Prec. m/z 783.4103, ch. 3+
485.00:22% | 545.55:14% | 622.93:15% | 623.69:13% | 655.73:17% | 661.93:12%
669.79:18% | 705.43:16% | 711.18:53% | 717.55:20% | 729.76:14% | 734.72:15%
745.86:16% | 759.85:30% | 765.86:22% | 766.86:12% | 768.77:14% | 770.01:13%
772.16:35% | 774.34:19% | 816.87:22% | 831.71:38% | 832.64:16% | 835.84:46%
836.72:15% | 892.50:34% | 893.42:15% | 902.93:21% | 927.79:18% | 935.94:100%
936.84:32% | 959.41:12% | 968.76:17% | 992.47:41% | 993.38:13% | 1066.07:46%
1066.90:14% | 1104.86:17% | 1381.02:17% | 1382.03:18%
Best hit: FAFLSLGRPDYLHNGDIVASR (high)
Modified residues: none
Share of listed intensity explained: 58%
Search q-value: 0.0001
Peak labels:
485.00:22% y9^2+ | 545.55:14% y5 | 622.93:15% y11^2+ | 623.69:13% ? | 655.73:17% ? | 661.93:12% y18^3+
669.79:18% ? | 705.43:16% ? | 711.18:53% y19^3+ | 717.55:20% y7 | 729.76:14% ? | 734.72:15% y20^3+
745.86:16% ? | 759.85:30% b13^2+ | 765.86:22% ? | 766.86:12% ? | 768.77:14% ? | 770.01:13% ?
772.16:35% ? | 774.34:19% ? | 816.87:22% b14^2+ | 831.71:38% y8 | 832.64:16% y8 M+1 | 835.84:46% y15^2+
836.72:15% ? | 892.50:34% ? | 893.42:15% ? | 902.93:21% b16^2+ | 927.79:18% ? | 935.94:100% y17^2+
936.84:32% ? | 959.41:12% b17^2+ | 968.76:17% y9 | 992.47:41% y18^2+ | 993.38:13% ? | 1066.07:46% ?
1066.90:14% ? | 1104.86:17% b10 | 1381.02:17% b12 | 1382.03:18% b12 M+1

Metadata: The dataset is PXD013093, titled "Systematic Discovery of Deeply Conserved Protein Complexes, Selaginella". The biological material was derived from Selaginella moellendorffii. Experimental condition: run type: fraction series; material: green tissue; extract: native protein extract, size exclusion chromatography; fraction: SEC fraction 20. The digestion used trypsin. Mass spectrometer used: Orbitrap Fusion Lumos. Fragment tolerance: 0.5 m/z.